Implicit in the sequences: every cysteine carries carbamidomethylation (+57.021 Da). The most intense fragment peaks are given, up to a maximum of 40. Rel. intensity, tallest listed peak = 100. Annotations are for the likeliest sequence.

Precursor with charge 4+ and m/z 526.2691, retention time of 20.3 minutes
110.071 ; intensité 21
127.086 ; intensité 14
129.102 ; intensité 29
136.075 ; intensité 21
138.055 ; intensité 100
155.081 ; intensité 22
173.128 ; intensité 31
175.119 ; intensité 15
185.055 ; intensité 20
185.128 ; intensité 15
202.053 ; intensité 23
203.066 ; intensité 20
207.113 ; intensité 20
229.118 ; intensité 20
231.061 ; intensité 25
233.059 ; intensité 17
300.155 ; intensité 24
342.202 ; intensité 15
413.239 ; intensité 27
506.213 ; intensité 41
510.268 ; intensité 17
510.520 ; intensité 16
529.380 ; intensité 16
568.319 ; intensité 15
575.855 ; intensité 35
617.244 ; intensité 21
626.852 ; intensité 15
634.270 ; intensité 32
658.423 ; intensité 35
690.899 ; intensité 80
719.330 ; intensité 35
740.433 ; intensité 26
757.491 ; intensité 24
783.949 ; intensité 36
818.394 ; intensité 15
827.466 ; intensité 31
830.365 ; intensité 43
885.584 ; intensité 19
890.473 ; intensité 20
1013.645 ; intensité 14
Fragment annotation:
y(4)	529.380
y(5) +E	658.423
y(6) +V	757.491
y(7) +K	885.584
y(8) +Q	1013.645
y(9)^2+ +H	575.855
y(11)^2+ +TE	690.899
y(12)^2+ +V	740.433
y(13)^2+ +S	783.949
y(14)^2+ +S	827.466
y(1)-H2O	129.102
b(2)-CH4SO	155.081
prec-CH4SO^4+	510.268
int(VEL)	342.202
imm. H	110.071
prec-CH4SO^4+ isotope	510.520
Best hit: AM(ox)DDSSVTEHQKVELLRK
Confidence in the match: 99%
Formula: C87H148N26O32S | Matched intensity: 41% | Organism: Homo sapiens | Precursor neutral mass: 2101.047 Da

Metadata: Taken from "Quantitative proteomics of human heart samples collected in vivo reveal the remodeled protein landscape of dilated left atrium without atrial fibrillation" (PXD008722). The sample derives from Homo sapiens. Experimental condition: material: right atrium biopsy; clinical group: mitral valve regurgitation; fraction: 4. The peptides result from digestion with trypsin. Acquisition: HCD on Q Exactive.